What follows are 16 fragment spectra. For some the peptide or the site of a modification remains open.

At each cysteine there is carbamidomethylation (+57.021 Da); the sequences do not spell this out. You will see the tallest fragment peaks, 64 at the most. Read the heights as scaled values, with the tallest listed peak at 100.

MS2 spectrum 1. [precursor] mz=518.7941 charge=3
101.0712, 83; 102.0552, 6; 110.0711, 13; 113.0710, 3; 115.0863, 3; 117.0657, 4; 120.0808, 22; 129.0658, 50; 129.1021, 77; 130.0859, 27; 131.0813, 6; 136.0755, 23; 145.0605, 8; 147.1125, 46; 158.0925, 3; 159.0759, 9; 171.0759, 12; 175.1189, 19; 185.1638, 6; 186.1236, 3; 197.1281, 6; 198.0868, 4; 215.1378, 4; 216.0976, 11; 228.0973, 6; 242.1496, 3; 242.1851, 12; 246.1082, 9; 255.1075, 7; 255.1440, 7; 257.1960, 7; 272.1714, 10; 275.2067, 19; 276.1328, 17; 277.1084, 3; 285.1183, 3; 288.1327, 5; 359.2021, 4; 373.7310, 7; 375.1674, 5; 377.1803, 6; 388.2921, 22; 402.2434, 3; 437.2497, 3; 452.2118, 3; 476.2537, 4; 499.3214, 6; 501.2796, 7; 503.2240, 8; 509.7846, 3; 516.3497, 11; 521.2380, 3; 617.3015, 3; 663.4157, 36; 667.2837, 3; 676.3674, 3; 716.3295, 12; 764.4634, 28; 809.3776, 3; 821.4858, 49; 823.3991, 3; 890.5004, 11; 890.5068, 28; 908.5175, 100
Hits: no reliable match

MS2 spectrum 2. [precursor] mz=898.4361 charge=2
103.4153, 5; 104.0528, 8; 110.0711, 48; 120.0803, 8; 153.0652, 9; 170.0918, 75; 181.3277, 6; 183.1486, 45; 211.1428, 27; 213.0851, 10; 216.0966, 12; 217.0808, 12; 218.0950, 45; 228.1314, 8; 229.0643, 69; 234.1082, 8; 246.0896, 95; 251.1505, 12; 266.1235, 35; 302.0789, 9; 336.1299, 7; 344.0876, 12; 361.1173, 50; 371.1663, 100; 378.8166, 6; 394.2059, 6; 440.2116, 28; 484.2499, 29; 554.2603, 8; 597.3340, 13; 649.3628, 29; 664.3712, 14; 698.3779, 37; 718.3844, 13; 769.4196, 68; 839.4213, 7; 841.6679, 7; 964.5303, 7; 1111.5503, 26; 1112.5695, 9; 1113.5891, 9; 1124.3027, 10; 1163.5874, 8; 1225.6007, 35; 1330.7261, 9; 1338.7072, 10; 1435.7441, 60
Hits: not identified

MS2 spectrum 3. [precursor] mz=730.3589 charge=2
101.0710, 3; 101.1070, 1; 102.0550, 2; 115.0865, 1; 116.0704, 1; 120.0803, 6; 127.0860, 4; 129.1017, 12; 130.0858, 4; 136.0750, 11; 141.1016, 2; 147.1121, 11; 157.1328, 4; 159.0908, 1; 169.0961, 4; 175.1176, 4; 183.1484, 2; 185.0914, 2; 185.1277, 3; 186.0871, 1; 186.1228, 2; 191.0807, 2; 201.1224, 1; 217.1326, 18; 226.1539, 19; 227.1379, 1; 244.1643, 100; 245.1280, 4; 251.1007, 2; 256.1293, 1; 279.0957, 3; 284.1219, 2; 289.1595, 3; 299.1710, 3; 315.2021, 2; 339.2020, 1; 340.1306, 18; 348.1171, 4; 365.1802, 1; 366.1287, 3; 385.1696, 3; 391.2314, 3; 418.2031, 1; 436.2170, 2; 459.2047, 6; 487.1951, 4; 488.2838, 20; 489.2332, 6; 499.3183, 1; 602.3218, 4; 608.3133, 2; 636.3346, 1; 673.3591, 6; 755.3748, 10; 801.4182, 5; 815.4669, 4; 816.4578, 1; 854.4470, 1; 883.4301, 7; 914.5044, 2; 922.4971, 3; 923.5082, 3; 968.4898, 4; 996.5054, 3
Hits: none found

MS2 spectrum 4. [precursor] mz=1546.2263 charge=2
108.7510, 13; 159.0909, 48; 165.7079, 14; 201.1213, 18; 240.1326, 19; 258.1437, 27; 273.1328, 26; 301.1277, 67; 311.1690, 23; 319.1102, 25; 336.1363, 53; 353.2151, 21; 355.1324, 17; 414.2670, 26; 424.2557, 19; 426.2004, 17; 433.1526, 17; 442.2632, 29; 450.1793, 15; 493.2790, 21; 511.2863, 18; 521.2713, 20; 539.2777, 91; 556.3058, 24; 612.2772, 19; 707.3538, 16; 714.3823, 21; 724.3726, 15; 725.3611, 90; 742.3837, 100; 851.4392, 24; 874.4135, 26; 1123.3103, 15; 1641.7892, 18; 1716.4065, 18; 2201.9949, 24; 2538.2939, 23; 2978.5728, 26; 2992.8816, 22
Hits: no confident match

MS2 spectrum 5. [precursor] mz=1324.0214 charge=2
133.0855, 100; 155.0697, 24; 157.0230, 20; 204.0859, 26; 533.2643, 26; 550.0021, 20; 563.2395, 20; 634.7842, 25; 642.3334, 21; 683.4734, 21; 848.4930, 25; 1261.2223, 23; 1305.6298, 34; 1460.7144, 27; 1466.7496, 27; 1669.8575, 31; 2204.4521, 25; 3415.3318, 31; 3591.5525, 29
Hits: unknown

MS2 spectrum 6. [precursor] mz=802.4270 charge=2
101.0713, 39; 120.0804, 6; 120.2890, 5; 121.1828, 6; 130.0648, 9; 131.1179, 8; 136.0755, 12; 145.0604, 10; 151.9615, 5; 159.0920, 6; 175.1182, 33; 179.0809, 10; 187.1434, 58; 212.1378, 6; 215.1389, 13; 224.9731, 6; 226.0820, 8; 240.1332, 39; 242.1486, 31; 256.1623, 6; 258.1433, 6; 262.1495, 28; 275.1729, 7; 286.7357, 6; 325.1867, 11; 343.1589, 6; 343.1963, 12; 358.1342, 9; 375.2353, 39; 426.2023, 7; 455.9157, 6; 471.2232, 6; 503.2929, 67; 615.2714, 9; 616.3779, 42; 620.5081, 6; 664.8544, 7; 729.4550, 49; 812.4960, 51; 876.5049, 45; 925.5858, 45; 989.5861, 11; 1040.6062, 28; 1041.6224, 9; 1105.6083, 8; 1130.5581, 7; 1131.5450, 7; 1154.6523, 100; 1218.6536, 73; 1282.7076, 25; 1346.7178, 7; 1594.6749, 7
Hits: unknown

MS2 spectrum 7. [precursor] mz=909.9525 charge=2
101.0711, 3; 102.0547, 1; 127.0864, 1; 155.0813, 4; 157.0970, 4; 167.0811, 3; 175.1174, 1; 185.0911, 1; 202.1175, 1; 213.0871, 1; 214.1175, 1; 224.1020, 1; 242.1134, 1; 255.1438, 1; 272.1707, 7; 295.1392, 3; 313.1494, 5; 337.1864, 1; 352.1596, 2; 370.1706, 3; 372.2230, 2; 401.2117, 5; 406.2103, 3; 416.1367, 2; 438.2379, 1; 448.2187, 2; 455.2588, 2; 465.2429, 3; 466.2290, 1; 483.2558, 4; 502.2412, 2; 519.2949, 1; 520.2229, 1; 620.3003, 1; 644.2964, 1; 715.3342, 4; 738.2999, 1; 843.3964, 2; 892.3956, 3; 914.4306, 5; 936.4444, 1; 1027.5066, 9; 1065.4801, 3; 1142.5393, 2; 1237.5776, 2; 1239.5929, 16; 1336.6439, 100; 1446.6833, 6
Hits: unknown

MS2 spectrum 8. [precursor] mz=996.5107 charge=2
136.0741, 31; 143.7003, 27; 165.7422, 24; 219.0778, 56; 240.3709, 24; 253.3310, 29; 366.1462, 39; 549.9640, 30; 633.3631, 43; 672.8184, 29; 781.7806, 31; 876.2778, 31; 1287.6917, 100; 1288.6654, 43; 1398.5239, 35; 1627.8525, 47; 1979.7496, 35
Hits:
  M[Oxidation]AFPELPESELVPFLTR: probable
Mods: oxidation on M1
Chemical formula: C92H142N20O27S
Matched intensity: 36%
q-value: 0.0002
From protein: Arf-GAP with dual PH domain-containing protein 2 (ADAP2, Q9NPF8)
Stretches of unproven order: M1-A2, P4-L6, P7-V12, P13-R17
Fragment annotation: 633.36 -> y5 | 1287.69 -> y11 | 219.08 -> b2 | 366.15 -> b3

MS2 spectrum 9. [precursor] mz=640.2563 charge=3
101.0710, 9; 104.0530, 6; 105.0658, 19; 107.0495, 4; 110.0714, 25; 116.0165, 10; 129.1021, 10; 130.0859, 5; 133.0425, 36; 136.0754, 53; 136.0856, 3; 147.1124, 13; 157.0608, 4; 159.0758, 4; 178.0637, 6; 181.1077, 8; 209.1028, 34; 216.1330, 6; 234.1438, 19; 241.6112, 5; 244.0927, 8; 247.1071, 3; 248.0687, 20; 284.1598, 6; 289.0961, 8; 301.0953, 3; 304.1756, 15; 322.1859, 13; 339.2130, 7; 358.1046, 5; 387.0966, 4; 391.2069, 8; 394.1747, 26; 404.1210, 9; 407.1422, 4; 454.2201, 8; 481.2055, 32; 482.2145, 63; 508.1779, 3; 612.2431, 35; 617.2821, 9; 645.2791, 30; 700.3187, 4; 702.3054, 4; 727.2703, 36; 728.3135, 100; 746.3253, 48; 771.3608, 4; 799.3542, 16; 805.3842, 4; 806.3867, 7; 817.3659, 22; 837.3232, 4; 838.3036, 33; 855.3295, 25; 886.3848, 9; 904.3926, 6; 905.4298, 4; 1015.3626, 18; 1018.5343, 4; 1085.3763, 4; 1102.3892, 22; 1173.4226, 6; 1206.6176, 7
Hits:
  HALCYTASCQDMSCSK: confident
Mods: only the fixed ones
Chemical formula: C75H119N23O28S4
Matched intensity: 88%
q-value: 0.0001
From protein: P-selectin (SELP, P16109)
Stretches of unproven order: H1-A2
Fragment annotation: 147.11 -> y1 | 234.14 -> y2 | 394.17 -> y3 | 481.21 -> y4 | 612.24 -> y5 | 727.27 -> y6 | 855.33 -> y7 | 1015.36 -> y8 | 508.18 -> y8^2 | 1102.39 -> y9 | 1173.42 -> y10 | 209.10 -> b2 | 322.19 -> b3 | 482.21 -> b4 | 241.61 -> b4^2 | 645.28 -> b5 | 746.33 -> b6 | 817.37 -> b7 | 904.39 -> b8 | 129.10 -> y1-18 | 130.09 -> y1-17 | 216.13 -> y2-18 | 837.32 -> y7-18 | 838.30 -> y7-17 | 1085.38 -> y9-17 | 304.18 -> b3-18 | 728.31 -> b6-18 | 799.35 -> b7-18 | 886.38 -> b8-18 | 181.11 -> a2 | 454.22 -> a4 | 617.28 -> a5 | 159.08 -> internal AS | 244.09 -> internal QD | 248.07 -> internal SC | 289.10 -> internal CQ | 404.12 -> internal CQD | 101.07 -> imm Q | 104.05 -> imm M | 110.07 -> imm H | 133.04 -> imm C(cam) | 136.08 -> imm Y

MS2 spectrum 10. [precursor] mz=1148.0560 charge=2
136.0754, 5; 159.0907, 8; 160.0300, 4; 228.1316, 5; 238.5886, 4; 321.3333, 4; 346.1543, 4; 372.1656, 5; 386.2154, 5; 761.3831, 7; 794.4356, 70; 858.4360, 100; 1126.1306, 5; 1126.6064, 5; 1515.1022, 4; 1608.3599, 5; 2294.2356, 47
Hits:
  VAGWGFVSDFEELPPGLM[Oxidation]EAK: possible
Fragment annotation: 761.38 -> y7 | 858.44 -> y8 | 228.13 -> b3 | 794.44 -> y8-64 | 372.17 -> internal AGWG | 159.09 -> imm W

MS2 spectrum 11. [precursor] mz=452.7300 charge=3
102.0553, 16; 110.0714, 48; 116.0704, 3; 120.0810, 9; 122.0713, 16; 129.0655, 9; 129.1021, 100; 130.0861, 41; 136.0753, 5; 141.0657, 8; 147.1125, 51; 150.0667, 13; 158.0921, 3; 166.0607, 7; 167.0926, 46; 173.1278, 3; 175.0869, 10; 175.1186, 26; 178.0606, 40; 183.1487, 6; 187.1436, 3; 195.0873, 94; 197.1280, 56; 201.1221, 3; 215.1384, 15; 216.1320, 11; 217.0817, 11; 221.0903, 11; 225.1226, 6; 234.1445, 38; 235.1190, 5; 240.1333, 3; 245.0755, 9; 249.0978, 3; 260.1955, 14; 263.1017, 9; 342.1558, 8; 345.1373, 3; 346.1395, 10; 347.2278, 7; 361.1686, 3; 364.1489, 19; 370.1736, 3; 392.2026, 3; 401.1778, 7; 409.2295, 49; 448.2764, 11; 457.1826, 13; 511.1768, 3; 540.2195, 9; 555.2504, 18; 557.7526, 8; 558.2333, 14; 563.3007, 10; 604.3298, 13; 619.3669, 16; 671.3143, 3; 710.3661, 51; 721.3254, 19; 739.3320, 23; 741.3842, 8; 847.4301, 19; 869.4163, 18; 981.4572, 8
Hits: unassigned

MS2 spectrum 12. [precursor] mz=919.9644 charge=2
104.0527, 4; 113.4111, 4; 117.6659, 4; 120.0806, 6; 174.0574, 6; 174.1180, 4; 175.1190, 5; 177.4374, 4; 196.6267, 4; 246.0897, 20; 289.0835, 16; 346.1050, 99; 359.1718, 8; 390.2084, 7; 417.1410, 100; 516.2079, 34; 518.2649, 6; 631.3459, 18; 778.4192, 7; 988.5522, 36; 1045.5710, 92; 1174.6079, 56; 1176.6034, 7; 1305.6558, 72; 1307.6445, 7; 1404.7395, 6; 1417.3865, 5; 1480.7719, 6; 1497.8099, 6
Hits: unidentified

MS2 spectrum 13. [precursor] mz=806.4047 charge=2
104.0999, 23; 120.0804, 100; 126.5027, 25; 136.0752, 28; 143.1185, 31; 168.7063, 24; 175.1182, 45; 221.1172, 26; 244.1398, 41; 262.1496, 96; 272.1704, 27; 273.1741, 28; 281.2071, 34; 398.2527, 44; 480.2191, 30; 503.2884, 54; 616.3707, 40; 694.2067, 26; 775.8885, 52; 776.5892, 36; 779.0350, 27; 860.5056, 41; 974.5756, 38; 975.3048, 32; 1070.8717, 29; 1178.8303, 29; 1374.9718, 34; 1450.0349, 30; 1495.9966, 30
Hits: not identified

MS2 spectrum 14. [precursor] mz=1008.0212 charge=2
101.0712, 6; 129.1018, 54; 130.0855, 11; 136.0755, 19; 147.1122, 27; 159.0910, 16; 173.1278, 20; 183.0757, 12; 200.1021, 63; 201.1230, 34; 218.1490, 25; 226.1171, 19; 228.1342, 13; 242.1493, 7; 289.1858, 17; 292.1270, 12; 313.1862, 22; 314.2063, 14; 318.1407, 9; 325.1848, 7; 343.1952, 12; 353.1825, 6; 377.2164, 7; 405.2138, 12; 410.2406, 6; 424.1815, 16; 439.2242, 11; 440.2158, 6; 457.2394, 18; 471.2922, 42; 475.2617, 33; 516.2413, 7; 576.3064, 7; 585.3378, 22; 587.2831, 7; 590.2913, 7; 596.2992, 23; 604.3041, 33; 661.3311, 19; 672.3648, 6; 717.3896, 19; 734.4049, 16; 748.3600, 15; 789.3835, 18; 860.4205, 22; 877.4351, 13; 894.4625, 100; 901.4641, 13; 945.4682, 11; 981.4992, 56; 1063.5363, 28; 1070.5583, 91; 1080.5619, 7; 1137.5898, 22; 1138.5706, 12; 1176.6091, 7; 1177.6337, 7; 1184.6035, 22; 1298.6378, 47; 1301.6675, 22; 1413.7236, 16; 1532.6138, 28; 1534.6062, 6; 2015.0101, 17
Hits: no confident match

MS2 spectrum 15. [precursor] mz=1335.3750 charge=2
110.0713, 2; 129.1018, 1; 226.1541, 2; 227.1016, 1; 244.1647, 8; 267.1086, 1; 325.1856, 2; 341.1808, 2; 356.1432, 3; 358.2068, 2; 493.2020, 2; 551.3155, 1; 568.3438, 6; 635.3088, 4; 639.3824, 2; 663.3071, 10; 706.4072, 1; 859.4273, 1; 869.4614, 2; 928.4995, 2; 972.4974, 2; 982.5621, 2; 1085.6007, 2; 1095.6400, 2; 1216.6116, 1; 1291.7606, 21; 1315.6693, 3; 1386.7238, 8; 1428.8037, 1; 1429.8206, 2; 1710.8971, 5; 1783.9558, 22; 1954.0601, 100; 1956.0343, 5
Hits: no peptide assigned

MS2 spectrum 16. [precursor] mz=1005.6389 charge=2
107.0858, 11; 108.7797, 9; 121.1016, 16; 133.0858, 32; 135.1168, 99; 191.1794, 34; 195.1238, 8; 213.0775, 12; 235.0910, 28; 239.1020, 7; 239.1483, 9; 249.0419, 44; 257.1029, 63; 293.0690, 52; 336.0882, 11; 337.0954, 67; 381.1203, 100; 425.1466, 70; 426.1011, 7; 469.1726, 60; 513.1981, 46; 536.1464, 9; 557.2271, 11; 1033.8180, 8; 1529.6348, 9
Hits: no confident match

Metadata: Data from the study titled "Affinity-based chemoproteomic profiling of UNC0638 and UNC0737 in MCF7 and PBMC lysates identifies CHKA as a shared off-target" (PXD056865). The biological material was derived from Homo sapiens. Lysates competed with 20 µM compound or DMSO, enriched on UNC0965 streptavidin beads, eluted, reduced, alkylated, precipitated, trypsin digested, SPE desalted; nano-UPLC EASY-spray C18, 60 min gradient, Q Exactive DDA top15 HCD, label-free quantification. enzyme=trypsin. The measurements were made on Q Exactive. Charge deconvolution was applied to those fragments whose charge was readable.